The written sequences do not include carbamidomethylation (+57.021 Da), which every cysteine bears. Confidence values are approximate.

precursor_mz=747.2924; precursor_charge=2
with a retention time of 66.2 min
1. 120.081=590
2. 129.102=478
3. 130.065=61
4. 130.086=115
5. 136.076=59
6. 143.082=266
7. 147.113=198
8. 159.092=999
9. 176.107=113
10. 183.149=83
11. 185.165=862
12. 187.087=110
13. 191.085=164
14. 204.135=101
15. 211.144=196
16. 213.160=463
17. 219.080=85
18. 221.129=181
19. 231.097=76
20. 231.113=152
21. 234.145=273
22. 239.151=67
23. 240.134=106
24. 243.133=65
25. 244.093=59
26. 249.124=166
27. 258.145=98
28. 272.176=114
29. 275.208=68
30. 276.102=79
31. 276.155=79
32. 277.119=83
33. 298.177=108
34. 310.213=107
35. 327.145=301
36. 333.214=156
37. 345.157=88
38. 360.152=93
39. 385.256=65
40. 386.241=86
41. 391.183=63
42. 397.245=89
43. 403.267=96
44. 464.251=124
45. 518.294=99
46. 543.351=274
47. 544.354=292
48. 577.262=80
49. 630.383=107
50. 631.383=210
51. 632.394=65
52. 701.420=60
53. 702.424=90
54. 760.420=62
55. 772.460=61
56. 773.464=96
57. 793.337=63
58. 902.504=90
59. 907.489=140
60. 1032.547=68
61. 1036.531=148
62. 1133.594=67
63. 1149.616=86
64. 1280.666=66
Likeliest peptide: SMGFMM[Oxidation]SEWDEK [0.60] or SMGFM[Oxidation]MSEWDEK [0.40]
Positional isomers that this scan does not fully resolve.
Source protein: V-type ATP synthase beta chain (atpB, Q73M29)
Species: Treponema denticola
Measured neutral mass: 1492.570 Da
Ions assigned (best match): y1 +K = 147.113; y2 +E = 276.155; y3 +D = 391.183; y4 +W = 577.262; y6 +SE = 793.337; b2 +SM = 219.080; b3 +G = 276.102; y1-18 = 129.102; y1-17 = 130.086; y2-18 = 258.145; a2 = 191.085; F immonium = 120.081; W immonium = 159.092
Looks chimeric with: VIFTEEAASPLVSK (2+, m/z 745.91): b2 = 213.160; y2 = 234.145; y3 = 333.214; y5 = 543.351; y6 = 630.383; y7 = 701.420; y8 = 772.460

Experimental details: This one is from Treponema denticola ATCC 35405. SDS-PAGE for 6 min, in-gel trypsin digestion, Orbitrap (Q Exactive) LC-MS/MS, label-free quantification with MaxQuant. Recorded for this sample: strain: ATCC 35405. The peptides come from proteins digested with trypsin. Fragmentation was carried out by HCD, with Q Exactive as the instrument.